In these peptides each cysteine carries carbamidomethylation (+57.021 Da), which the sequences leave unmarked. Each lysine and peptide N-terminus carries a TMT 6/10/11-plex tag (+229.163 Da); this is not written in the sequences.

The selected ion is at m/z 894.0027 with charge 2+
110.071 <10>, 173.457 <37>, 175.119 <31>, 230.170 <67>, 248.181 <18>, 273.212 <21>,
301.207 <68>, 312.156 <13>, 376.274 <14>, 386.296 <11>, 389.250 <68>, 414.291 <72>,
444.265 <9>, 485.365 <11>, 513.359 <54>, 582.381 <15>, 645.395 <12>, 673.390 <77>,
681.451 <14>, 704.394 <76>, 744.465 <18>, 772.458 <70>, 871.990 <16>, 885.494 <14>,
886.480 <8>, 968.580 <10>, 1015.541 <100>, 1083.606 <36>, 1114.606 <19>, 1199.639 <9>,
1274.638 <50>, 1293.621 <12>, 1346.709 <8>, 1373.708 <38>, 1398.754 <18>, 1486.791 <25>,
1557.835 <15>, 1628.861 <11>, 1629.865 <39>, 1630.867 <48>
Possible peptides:
* ALVCVPVDVTDTLR: 99%
Modified residues: only the fixed ones; Molecular formula: C75[13C]4H136N19[15N]O24S; Theoretical neutral mass: 1785.9862 Da; Mass error: +2.6 ppm; Matched intensity: 77%; Taxon: Homo sapiens; Observed mass: 1785.991 Da; Order not fixed by the main ion series: P6-V7, V9-D11, T12-L13
Assignments: y1 (175.119); intact tag (230.170); a1 (273.212); b1 (301.207); int. PVD (312.156); a2 (386.296); y3 (389.250); b2 (414.291); a3 (485.365); b3 (513.359); a4 (645.395); b4 (673.390); y6 (704.394); a5 (744.465); b5 (772.458); p-NH3++ (885.494); b7 (968.580); y9 (1015.541); b8 (1083.606); y10 (1114.606); y11 (1274.638); y12 (1373.708); b11 (1398.754); y13 (1486.791)

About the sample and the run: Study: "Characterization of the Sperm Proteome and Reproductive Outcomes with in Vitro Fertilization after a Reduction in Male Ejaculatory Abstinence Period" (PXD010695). Origin (species): Homo sapiens. Experimental condition: material: sperm from semen; clinical group: normal. Digest: trypsin. The peptide ions were fragmented by HCD; the mass spectrometer was Orbitrap Fusion.